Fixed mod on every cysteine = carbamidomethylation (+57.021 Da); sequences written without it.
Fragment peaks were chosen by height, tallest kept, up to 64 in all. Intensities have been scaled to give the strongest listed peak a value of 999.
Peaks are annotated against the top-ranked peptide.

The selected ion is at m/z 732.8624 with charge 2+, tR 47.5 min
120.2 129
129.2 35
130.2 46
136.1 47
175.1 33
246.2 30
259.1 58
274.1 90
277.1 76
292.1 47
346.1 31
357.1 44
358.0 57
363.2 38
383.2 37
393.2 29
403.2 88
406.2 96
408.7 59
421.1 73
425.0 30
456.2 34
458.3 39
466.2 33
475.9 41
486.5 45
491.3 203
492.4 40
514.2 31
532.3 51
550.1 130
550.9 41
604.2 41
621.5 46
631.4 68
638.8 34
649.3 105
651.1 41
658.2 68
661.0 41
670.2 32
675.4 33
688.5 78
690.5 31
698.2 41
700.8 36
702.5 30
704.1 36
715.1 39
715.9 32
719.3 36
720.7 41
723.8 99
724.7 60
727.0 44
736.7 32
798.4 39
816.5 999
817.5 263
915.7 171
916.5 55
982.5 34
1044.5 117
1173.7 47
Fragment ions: y4 at 491.3, y6 +LD at 719.3, y7 +P at 816.5, y8 +V at 915.7, y9 +E at 1044.5, y10 +E at 1173.7, b3 +GSF at 292.1, b4 +E at 421.1, b5 +E at 550.1, b6 +V at 649.3, y7-H2O at 798.4, b3-H2O at 274.1, b4-H2O at 403.2, b5-H2O at 532.3, b6-H2O at 631.4, a4 at 393.2, precursor-H2O²⁺ at 723.8, immonium F at 120.2, y4 M+1 at 492.4, y7 M+1 at 817.5, y8 M+1 at 916.5
ID: GSFEEVPLDGMRK [0.99]
Modified residues: none | Calculated monoisotopic mass: 1463.7079 Da | Error: +1.6 ppm | Share of listed intensity explained: 61% | Bonds covered: 6 of 12 | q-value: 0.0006 | Measured neutral mass: 1463.710 Da | Order taken from the database: G1-F3, L8-D9, G10-K13

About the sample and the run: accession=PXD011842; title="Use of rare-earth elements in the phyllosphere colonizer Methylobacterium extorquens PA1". The sample under study is from Methylorubrum extorquens PA1. Proteins were cut into peptides with trypsin. Mass spectrometer Orbitrap Fusion, fragmentation HCD. Fragment tolerance: 0.5 m/z.